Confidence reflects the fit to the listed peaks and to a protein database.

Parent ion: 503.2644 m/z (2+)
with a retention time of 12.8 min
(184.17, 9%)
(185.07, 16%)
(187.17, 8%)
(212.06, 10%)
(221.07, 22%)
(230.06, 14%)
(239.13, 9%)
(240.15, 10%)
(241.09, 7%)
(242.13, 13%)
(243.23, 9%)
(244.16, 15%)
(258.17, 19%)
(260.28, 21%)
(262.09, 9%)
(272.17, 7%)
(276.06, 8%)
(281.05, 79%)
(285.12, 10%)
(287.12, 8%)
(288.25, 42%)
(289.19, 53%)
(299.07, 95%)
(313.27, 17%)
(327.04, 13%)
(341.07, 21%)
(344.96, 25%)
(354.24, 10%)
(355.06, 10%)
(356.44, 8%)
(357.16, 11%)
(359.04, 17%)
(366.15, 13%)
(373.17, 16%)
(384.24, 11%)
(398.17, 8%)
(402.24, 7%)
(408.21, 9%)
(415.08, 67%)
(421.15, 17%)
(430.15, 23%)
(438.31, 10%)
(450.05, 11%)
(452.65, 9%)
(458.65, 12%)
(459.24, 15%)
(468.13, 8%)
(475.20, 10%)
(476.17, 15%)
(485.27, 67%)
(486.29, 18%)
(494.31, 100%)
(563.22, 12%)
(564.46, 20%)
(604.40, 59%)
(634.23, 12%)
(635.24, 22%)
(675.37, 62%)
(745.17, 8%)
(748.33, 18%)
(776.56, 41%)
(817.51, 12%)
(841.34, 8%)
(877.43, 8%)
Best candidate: AGTTAGASEIK
How sure: firm
Modified residues: none | Chemical formula: C41H72N12O17 | Mass error: +0.4 ppm | Bonds covered: 8 of 10 | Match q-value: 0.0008 | Protein: Transcription factor E2-alpha (Tcf3, P15806) | Position in protein: 486-496 | Precursor neutral mass: 1004.514 Da | Residues whose order the peaks leave open: S8-E9, I10-K11
Annotated peaks: 494.31 -> p-18^2+, 675.37 -> y7, 604.40 -> y6, 776.56 -> y8, 260.28 -> y2, 313.27 -> b4-18, 476.17 -> y4, 459.24 -> b6, 230.06 -> b3, 384.24 -> b5-18, 212.06 -> b3-18, 841.34 -> b10-18, 877.43 -> y9, 468.13 -> y10^2+, 402.24 -> b5

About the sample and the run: This sample is of Mus musculus origin. The sample: material: oncogene-expressing (E1A, HRas G12V) mouse embryonic fibroblasts; genotype: Rnf144b knockdown (shRNA); medium: DMEM with 10% FBS. Digestion was done with trypsin. Peptides were fragmented with HCD and the spectra were recorded on Orbitrap Eclipse. MS2 resolution: low (0.5 m/z tolerance).